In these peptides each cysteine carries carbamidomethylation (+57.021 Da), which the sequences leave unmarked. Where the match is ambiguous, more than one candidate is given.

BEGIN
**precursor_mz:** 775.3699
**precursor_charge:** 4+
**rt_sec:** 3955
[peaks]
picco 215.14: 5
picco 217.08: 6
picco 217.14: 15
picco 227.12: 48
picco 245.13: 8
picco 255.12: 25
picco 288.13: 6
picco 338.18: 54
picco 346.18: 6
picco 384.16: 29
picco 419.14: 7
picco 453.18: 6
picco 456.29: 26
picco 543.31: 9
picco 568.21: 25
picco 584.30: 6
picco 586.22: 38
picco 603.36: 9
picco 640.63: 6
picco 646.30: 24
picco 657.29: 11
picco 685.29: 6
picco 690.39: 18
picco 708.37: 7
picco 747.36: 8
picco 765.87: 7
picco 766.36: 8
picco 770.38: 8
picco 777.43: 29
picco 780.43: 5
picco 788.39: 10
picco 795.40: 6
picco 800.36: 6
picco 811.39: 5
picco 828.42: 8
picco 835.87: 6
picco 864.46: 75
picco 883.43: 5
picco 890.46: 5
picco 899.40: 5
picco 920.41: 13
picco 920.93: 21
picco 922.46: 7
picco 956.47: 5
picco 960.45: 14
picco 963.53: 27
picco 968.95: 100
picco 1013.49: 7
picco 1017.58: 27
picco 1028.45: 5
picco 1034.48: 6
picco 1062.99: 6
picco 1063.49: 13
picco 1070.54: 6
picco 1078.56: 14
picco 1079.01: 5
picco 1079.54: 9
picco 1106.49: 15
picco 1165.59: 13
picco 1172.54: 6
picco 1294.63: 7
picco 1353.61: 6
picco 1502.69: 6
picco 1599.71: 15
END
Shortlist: {"MITIAEEVSGMPGICRPVEEGGQGFDYR": "90%"}
PTMs: only the fixed ones
Monoisotopic mass: 3097.4307 Da
Precursor mass error: +6.4 ppm
Share of listed intensity explained: 39%
Cleavages seen: 12 of 27
Neutral mass: 3097.450 Da
Ion assignments: a2 = 217.14, b2-H2O = 227.12, b2 = 245.13, y2 = 338.18, b3 = 346.18, int. PGICR = 584.30, y17 3+ = 646.30, y5 = 657.29, b7-H2O = 770.38, b7 = 788.39, y8 = 899.40, b9-H2O = 956.47, y17-NH3 2+ = 960.45, y17 2+ = 968.95, b10-H2O = 1013.49, y9 = 1028.45, y18 2+ = 1034.48, y19 2+ = 1062.99, y19 2+ M+1 = 1063.49, y20 2+ = 1106.49, y12 = 1353.61

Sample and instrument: Digested with trypsin. The fragmentation method was HCD.